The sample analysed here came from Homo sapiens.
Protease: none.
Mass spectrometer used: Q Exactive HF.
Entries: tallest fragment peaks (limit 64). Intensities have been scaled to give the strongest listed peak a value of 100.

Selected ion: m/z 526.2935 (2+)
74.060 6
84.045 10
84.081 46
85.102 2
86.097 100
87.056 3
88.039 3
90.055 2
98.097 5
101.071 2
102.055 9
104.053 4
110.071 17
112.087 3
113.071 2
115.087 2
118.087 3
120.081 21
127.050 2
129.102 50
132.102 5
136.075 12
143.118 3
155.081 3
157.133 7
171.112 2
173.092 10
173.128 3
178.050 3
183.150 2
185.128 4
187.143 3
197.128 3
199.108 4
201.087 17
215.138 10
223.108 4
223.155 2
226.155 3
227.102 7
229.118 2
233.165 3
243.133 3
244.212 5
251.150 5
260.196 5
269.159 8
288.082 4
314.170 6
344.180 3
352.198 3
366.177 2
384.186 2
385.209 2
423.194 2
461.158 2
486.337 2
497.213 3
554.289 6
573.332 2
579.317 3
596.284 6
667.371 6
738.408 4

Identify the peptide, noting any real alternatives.
- AELALGLDHL [near certain, 99%]

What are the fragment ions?
84.045: immonium E-H2O
86.097: immonium L/I
88.039: immonium D
102.055: immonium E
110.071: immonium H
132.102: y1
173.092: a2
201.087: b2
251.150: y2-H2O
269.159: y2
314.170: b3
366.177: y3-H2O
384.186: y3
385.209: b4
423.194: internal-GLDH
554.289: y5
667.371: y6
738.408: y7